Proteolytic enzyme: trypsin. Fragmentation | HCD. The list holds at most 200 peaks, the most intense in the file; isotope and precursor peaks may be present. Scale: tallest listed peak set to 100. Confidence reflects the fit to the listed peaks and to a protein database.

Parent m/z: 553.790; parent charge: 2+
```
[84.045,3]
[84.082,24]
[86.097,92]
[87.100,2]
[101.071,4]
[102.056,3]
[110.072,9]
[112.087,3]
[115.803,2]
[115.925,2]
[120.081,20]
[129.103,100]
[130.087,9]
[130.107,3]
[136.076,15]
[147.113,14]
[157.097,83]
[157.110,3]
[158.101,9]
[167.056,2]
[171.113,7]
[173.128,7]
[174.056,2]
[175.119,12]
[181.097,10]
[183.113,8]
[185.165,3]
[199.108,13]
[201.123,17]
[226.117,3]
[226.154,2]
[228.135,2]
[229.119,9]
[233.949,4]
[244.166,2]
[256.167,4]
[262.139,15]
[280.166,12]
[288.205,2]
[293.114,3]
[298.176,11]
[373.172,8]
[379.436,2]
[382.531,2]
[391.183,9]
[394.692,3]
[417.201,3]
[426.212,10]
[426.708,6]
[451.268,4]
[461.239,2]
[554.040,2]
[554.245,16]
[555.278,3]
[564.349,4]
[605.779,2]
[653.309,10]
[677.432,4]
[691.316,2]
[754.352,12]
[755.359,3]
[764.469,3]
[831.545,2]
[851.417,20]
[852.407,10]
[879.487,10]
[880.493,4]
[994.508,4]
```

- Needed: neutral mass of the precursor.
  Using (m/z − 1.00728) × 2, the mass is 1105.565 Da.

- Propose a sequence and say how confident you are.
  [Carbamyl]-IVPTVYEDK
Confidence: firm
Close rivals: none found

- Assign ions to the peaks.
  147.113 y1 +K; 262.139 y2 +D; 391.183 y3 +E; 653.309 y5 +VY; 851.417 y7 +PT; 426.212 y7++; 157.097 b1 +[Carbamyl]-I; 256.167 b2 +V; 130.087 y1-NH3; 373.172 y3-H2O; 129.103 a1; 171.113 internal-PT-CO; 173.128 internal-TV-CO; 181.097 internal-PT-H2O; 183.113 internal-TV-H2O; 199.108 internal-PT; 201.123 internal-TV; 280.166 internal-VPT-H2O; 293.114 internal-YE; 298.176 internal-VPT; 461.239 internal-PTVY; 84.045 imm. E-H2O; 84.082 imm. K-NH3; 86.097 imm. L/I; 102.056 imm. E; 136.076 imm. Y; 87.100 imm. L/I iso1; 130.107 a1 iso1; 158.101 b1 iso1